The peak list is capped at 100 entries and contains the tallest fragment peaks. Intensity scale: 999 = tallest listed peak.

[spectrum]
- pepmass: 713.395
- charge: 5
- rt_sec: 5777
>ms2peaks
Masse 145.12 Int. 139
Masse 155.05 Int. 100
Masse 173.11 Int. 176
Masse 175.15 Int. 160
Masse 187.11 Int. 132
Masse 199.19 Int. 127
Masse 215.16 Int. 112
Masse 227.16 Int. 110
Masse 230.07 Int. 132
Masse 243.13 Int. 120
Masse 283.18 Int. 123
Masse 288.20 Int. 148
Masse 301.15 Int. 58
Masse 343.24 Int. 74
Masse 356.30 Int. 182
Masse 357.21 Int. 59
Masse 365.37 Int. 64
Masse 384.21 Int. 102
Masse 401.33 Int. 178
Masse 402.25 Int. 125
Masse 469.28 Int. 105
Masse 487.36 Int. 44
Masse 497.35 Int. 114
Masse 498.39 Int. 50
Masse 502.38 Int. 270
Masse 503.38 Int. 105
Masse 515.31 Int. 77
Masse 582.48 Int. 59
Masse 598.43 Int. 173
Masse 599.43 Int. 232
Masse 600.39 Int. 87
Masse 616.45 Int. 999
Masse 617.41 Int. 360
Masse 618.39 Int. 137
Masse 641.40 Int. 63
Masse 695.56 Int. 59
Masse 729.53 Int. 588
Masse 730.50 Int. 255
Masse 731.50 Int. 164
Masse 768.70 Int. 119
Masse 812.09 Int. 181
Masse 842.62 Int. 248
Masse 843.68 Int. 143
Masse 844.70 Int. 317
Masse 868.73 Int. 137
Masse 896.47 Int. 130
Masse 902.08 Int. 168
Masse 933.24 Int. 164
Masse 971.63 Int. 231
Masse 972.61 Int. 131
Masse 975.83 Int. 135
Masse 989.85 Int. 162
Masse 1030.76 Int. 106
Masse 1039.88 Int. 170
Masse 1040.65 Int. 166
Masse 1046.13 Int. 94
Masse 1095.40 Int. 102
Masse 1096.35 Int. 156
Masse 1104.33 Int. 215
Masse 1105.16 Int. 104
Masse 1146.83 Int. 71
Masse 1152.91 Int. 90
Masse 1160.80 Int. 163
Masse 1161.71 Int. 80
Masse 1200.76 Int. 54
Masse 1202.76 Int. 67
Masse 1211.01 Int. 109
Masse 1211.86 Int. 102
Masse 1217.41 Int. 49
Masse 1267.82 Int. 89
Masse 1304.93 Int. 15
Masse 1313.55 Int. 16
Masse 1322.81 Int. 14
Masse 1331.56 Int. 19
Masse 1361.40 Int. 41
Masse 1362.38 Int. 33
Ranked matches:
* ATQTLQTLGEAQSKGEHQKELSILELLNTLLR | strong
Modified residues: none | Elemental formula: C154H264N44O52 | Explained intensity: 51% | Bond coverage: 11 of 31 | Neutral mass: 3561.939 Da | Order taken from the database: A1-T2, T4-L5, Q6-L24
Annotation: y5 at 616.45, y6 at 729.53, y5 iso1 at 617.41, y4 at 502.38, y6 iso1 at 730.50, y7 at 842.62, y5-NH3 or y10++ at 599.43, y8 at 971.63, y3 at 401.33, b2 at 173.11, y5-H2O at 598.43, y1 at 175.15, y2 at 288.20, y7 iso1 at 843.68, a2 at 145.12, y8 iso1 at 972.61, b9-H2O at 896.47, b3-H2O at 283.18, b5-H2O at 497.35, y4 iso1 at 503.38, b4-H2O or y3-NH3 at 384.21, b2-H2O at 155.05, y11-NH3 at 1267.82, b5 at 515.31, y6++ at 365.37, b3 at 301.15, a5 at 487.36, b25++ at 1361.40

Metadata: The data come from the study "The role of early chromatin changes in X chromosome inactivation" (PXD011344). The specimen is from Mus musculus. Enzyme used for proteolysis: trypsin. Fragmentation by HCD; spectra measured on Orbitrap Fusion. Fragment tolerance: 0.5 m/z.